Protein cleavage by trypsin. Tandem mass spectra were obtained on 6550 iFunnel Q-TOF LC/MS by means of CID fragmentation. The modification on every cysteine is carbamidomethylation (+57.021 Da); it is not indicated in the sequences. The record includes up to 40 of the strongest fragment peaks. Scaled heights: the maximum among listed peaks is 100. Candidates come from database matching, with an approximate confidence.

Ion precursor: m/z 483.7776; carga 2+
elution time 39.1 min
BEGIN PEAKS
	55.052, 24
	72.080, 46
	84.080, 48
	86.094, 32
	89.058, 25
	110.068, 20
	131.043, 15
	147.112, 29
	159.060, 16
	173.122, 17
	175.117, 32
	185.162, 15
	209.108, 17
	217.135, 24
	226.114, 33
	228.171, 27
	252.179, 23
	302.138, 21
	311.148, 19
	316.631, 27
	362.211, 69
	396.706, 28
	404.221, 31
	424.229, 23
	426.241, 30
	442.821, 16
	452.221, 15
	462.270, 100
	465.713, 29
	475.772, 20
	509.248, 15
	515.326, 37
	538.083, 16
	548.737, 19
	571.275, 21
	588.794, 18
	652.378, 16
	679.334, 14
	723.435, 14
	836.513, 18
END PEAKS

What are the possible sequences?
- (carb)-SLAHGGLIR | 0.90

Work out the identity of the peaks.
86.094 imm L/I, 110.068 imm H, 131.043 b1, 175.117 y1, 226.114 b2-18, 362.211 y7(2+), 424.229 a4, 452.221 b4, 509.248 b5, 515.326 y5, 652.378 y6, 679.334 b7, 723.435 y7, 836.513 y8

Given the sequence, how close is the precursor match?
That is an error of 0.0 ppm, since the calculated m/z is 483.7776.

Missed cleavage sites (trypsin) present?
No, none.

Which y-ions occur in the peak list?
y1, y5, y6, y7 and y8.